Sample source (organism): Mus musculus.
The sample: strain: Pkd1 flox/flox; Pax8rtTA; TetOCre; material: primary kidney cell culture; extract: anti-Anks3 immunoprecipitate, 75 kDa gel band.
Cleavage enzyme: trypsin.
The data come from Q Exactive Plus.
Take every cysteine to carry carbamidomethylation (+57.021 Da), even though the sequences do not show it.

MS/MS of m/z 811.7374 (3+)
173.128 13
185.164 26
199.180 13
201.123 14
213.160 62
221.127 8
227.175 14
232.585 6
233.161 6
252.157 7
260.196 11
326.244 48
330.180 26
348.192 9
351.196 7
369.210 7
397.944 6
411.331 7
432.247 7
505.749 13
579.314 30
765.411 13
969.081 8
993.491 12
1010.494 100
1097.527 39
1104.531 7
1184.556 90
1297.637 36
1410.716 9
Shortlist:
  VTFLSSASTALSM[Oxidation]QNNSVFGDLK - fairly high, 90%
Elemental formula: C105H169N27O37S; From protein: Bromodomain-containing protein 9 (Brd9, Q3UQU0); Order taken from the database: V1-T2, L4-Q14, S17-V18, G20-D21, L22-K23
Fragment assignments:
ion	m/z
a(2)	173.128
b(2)	201.123
y(2)	260.196
b(3)-H2O	330.180
b(3)	348.192
y(4)	432.247
y(5)	579.314
y(7)	765.411
y(9)	993.491
y(10)-NH3	1104.531
Likely also present: VLLLSSPGLEEFYR (2+, m/z 811.94): b(2) 213.160, b(3) 326.244, y(8) 1010.494, y(9) 1097.527, y(10) 1184.556, y(11) 1297.637, y(12) 1410.716